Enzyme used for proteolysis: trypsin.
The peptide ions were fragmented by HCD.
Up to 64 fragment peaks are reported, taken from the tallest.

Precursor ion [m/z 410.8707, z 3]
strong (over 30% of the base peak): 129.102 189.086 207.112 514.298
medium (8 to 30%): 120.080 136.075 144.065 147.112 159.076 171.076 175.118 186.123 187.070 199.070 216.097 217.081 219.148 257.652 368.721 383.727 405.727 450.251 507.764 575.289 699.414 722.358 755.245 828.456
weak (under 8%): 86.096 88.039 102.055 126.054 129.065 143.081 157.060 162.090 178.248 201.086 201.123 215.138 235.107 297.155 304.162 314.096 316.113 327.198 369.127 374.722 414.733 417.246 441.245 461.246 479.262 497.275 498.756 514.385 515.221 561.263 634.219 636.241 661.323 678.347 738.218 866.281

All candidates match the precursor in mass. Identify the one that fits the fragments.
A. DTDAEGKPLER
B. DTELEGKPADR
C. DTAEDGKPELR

Chosen: A (DTDAEGKPLER).

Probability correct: 0.99
Interpreted peaks: 514.298 (y4), 189.086 (a2), 699.414 (y6), 186.123 (internal GK), 175.118 (y1), 199.070 (b2-18), 507.764 (y9^2+), 257.652 (y4^2+), 159.076 (internal DA-28), 217.081 (b2), 405.727 (y7-18^2+), 187.070 (internal DA), 828.456 (y7), 450.251 (y8^2+), 414.733 (y7^2+), 417.246 (y3), 86.096 (imm(L/I)), 497.275 (y4-17), 102.055 (imm(E)), 201.086 (internal AE), 498.756 (y9-18^2+), 88.039 (a1), 304.162 (y2), 314.096 (b3-18), 441.245 (y8-18^2+), 316.113 (internal DAE)